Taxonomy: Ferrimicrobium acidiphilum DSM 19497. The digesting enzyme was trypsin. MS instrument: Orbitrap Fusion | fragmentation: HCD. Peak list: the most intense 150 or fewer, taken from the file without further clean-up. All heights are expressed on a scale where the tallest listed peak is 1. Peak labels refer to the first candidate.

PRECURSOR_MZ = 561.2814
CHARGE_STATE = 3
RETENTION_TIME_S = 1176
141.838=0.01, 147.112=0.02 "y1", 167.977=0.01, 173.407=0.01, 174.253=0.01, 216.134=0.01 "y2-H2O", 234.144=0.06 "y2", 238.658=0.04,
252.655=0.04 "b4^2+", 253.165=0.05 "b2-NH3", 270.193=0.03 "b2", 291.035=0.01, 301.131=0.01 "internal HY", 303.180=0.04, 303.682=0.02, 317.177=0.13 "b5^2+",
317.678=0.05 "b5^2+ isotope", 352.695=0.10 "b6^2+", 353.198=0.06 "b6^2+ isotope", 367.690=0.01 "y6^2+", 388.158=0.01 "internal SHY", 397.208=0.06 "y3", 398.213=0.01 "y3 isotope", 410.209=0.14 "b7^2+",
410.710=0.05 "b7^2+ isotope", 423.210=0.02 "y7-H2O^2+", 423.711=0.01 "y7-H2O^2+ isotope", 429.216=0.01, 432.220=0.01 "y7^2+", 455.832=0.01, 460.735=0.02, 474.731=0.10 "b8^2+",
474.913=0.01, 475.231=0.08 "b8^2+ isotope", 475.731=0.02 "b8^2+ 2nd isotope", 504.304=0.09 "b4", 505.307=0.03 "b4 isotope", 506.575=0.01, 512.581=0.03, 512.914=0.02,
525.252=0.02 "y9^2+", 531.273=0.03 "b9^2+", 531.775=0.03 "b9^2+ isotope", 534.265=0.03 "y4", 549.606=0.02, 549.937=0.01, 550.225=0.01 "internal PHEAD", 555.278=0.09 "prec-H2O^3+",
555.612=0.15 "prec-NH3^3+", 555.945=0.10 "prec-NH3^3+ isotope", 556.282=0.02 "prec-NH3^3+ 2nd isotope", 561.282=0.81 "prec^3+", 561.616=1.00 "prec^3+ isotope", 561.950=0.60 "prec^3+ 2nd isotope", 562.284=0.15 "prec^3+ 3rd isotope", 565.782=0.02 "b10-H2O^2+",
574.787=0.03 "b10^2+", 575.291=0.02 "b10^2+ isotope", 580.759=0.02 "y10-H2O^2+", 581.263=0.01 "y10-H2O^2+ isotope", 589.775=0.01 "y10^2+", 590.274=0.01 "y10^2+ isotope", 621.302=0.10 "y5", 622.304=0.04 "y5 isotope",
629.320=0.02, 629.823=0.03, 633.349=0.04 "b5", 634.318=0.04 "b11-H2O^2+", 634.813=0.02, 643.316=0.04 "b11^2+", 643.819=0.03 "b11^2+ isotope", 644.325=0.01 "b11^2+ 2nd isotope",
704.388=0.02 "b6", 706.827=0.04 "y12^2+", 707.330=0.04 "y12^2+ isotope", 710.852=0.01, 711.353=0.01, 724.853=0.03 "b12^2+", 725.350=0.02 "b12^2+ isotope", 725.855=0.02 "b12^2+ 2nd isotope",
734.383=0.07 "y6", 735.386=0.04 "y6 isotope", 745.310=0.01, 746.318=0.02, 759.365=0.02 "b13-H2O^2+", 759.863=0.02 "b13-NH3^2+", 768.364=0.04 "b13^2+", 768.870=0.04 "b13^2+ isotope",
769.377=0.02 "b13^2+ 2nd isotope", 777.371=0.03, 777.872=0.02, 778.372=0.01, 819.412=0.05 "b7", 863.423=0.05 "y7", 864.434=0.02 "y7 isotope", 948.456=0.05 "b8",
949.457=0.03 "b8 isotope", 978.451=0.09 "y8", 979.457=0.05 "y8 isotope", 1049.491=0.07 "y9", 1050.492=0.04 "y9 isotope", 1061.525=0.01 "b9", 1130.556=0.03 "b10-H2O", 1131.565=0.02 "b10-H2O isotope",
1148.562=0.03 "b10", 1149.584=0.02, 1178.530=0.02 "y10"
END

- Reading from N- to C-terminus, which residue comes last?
  The residue is lysine (K).

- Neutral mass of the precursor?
  That works out to 1680.822 Da: (m/z − 1.00728) × 3.

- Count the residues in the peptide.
  14 residues long.

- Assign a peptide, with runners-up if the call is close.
  LRPHEADELSHYSK
How sure: 0.99
Runners-up: nothing close

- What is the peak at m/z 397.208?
  Assignment for m/z 397.208: y3, i.e. the last 3 residues (YSK), charge 1+.

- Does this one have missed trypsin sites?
  No site was missed.

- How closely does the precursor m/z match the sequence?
  The computed m/z is 561.2813; the error is therefore +0.2 ppm.